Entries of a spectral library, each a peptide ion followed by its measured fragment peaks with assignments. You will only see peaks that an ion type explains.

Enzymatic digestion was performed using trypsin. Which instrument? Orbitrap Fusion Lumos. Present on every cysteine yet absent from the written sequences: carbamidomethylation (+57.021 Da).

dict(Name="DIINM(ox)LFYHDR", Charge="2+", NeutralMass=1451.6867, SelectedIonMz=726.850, ms2={110.071: (6, "imm H"), 136.075: (4, "imm Y"), 175.119: (31, "y1"), 201.123: (90, "a2"), 228.134: (12, "internal IN"), 229.118: (49, "b2"), 262.085: (15, "internal NM(ox)"), 290.145: (15, "y2"), 342.201: (8, "b3"), 375.169: (14, "internal INM(ox)"), 410.177: (6, "y3-NH3"), 427.203: (29, "y3"), 456.246: (5, "b4"), 590.267: (54, "y4"), 603.276: (7, "b5"), 737.334: (75, "y5"), 850.419: (60, "y6"), 933.453: (32, "y7-CH4SO"), 997.450: (17, "y7"), 1047.498: (100, "y8-CH4SO"), 1094.463: (4, "y8-NH3"), 1111.497: (51, "y8"), 1160.579: (30, "y9-CH4SO"), 1207.555: (9, "y9-NH3"), 1224.574: (19, "y9")})
Posterior probability: 0.99

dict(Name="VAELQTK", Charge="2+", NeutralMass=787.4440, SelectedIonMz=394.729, ms2={101.071: (14, "imm Q"), 102.055: (4, "imm E"), 129.102: (19, "y1-H2O"), 130.086: (5, "y1-NH3"), 143.118: (74, "a2"), 147.112: (12, "y1"), 171.113: (37, "b2"), 173.092: (9, "internal AE-CO"), 201.087: (26, "internal AE"), 212.103: (7, "internal QT-H2O"), 230.112: (8, "internal QT"), 230.150: (9, "y2-H2O"), 242.149: (23, "internal LQ"), 248.160: (42, "y2"), 314.171: (14, "internal AEL"), 343.196: (7, "internal LQT"), 353.181: (11, "internal ELQ-H2O"), 358.208: (23, "y3-H2O"), 359.191: (37, "y3-NH3"), 371.191: (10, "internal ELQ"), 376.218: (21, "y3"), 442.229: (5, "internal AELQ"), 489.303: (43, "y4"), 600.331: (28, "y5-H2O"), 618.344: (57, "y5"), 671.367: (12, "y6-H2O"), 689.381: (100, "y6")})
Posterior probability: 0.90
Not ruled out: VAEIQTK, probability 0.10